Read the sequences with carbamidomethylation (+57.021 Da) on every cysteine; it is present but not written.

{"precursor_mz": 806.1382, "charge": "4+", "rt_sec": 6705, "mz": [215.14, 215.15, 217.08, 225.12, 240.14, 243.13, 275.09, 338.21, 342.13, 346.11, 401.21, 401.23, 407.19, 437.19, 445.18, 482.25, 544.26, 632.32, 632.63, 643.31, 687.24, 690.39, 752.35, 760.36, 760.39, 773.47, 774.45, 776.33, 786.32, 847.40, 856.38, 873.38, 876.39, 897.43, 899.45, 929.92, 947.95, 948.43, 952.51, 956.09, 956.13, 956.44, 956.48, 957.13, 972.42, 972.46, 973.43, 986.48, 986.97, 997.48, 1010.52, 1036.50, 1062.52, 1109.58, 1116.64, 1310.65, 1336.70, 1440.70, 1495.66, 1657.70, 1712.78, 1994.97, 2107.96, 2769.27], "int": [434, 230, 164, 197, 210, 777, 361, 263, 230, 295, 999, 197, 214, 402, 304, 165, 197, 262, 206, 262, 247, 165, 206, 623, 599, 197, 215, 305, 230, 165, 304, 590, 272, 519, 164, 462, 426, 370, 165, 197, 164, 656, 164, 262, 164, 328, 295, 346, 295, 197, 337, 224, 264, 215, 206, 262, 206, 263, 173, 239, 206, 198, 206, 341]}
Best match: ELLPPPDHVDDVPEDSEEVVLHPFDPER
Estimated confidence: 90%
Modified residues: none
Calculated mass: 3220.5201 Da
Bond coverage: 11 of 27
Organism: Fasciola hepatica
Observed mass: 3220.524 Da
Labelled peaks:
mz,ion
215.14,a2
225.12,b2-18
243.13,b2
338.21,b3-18
401.21,y3
544.26,internal PPPDH
760.36,y6
897.43,y7
899.45,b8
947.95,y16(2+)
956.09,y25(3+)
997.48,y17(2+)
1010.52,y8
1109.58,y9
2769.27,y24

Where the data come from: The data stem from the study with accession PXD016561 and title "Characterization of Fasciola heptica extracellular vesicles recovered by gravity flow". This one is from Fasciola hepatica. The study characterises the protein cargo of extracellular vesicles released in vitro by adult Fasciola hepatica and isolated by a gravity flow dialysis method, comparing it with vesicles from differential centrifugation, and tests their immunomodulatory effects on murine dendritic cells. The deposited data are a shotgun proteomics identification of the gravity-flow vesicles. Experimental condition: material: extracellular vesicles from excretory-secretory products; time: adult stage, 5 h culture; extract: gravity flow dialysis isolation. Proteins were digested with trypsin.